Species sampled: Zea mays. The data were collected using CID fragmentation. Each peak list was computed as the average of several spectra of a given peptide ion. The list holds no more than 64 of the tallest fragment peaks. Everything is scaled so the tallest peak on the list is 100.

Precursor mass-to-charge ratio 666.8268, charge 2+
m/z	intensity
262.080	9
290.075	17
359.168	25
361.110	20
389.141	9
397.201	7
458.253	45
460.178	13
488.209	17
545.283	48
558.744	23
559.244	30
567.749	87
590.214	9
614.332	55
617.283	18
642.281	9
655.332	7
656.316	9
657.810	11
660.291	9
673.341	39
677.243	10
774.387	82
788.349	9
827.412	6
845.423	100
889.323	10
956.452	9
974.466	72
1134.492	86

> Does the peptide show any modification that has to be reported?
Yep: carbamidomethylation on C3.

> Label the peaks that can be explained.
458.25 -> y4; 545.28 -> y5 +S; 673.34 -> y6 +Q; 774.39 -> y7 +T; 845.42 -> y8 +A; 974.47 -> y9 +E; 1134.49 -> y10 +C[Carbamidomethyl]; 567.75 -> y10^2; 617.28 -> y11^2 +V; 359.17 -> b3 +VVC[Carbamidomethyl]; 488.21 -> b4 +E; 559.24 -> b5 +A; 660.29 -> b6 +T; 788.35 -> b7 +Q; 655.33 -> y6-H2O; 656.32 -> y6-NH3; 827.41 -> y8-H2O; 956.45 -> y9-H2O; 558.74 -> y10-H2O^2; 642.28 -> b6-H2O; 657.81 -> precursor-H2O^2; 262.08 -> int(C[Carbamidomethyl]E-CO); 290.08 -> int(C[Carbamidomethyl]E); 361.11 -> int(C[Carbamidomethyl]EA); 389.14 -> int(VC[Carbamidomethyl]E); 460.18 -> int(VC[Carbamidomethyl]EA)

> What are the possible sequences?
VVC[Carbamidomethyl]EATQSPDVK [firm, 99%]

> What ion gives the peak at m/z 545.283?
It is y5 at m/z 545.283: the last 5 residues (SPDVK), charge 1+.

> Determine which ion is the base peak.
Peak at m/z 845.423, assigned y8: the last 8 residues (ATQSPDVK), charge 1+.

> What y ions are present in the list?
y4, y5, y6, y7, y8, y9, y10 and y11.

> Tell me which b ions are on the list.
b3, b4, b5, b6 and b7.